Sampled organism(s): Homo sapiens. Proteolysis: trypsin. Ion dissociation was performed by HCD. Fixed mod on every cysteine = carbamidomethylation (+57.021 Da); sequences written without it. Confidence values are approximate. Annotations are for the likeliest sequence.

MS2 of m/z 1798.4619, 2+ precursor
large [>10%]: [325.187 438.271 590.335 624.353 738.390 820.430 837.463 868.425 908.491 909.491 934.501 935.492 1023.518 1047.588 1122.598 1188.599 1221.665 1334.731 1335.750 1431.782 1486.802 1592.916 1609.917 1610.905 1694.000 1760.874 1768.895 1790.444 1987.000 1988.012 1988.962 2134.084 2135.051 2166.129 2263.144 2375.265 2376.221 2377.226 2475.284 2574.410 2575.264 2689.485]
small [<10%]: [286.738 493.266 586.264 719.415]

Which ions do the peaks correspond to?
ion	m/z
y6	719.415
y8	934.501
y9	1047.588
y13	1431.782
y16	1760.874
y18	1987.000
y19	2134.084
y21	2375.265
y27++	1486.802
b3	325.187
b4	438.271
b5	624.353
b6	738.390
b7	837.463
b8	908.491
b9	1023.518
b10	1122.598
b11	1221.665
b12	1334.731
b14	1609.917
b7-NH3	820.430
b16-H2O++	909.491
y18 iso1	1988.012

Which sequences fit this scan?
NPILWNVADVVIKFPEEEAPSTVLSQNLFTPK
Match probability: 99%

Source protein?
Dolichyl-diphosphooligosaccharide--protein glycosyltransferase subunit 2 (RPN2, P04844), residues 492 to 523.